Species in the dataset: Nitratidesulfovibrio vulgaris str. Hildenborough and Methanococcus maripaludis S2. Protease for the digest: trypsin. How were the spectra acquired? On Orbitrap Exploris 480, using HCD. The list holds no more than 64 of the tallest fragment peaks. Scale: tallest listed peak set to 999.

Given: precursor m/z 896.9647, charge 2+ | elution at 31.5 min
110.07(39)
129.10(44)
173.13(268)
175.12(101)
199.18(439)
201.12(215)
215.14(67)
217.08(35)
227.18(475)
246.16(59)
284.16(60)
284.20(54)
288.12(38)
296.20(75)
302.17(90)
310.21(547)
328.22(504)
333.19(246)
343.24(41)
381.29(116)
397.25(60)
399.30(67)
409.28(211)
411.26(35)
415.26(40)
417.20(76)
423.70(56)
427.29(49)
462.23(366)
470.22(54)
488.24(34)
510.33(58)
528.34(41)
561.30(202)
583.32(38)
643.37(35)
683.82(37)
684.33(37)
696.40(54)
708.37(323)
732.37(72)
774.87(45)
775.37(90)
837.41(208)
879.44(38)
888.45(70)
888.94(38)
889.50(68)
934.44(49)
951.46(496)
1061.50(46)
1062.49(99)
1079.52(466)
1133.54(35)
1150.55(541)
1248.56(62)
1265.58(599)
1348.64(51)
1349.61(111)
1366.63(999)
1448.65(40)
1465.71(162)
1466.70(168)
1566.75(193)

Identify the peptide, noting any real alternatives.
- LLTVTDAQNEFVESAR	firm, 99%

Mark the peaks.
{"internal TV-CO": 173.13, "y1": 175.12, "a2": 199.18, "internal TV": 201.12, "internal LT": 215.14, "internal TD": 217.08, "b2": 227.18, "y2": 246.16, "internal TVT-H2O": 284.16, "internal TDA": 288.12, "internal TVT": 302.17, "b3-H2O": 310.21, "b3": 328.22, "y3": 333.19, "a4": 399.30, "b4-H2O": 409.28, "internal LTVT": 415.26, "internal TVTD": 417.20, "b4": 427.29, "y4": 462.23, "b5-H2O": 510.33, "b5": 528.34, "y5": 561.30, "b6": 643.37, "y12(2+)": 683.82, "b7-H2O": 696.40, "y6": 708.37, "y14-H2O(2+)": 774.87, "y7": 837.41, "precursor-NH3(2+)": 888.45, "y8-NH3": 934.44, "y8": 951.46, "y9-H2O": 1061.50, "y9-NH3": 1062.49, "y9": 1079.52, "y10": 1150.55, "y11-NH3": 1248.56, "y11": 1265.58, "y12-NH3": 1349.61, "y12": 1366.63, "y13": 1465.71, "y13 iso1": 1466.70, "y14": 1566.75}

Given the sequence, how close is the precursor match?
Using the theoretical m/z of 896.9574, one obtains an error of +8.1 ppm.

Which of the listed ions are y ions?
y1, y2, y3, y4, y5, y6, y7, y8, y9, y10, y11, y12, y13 and y14.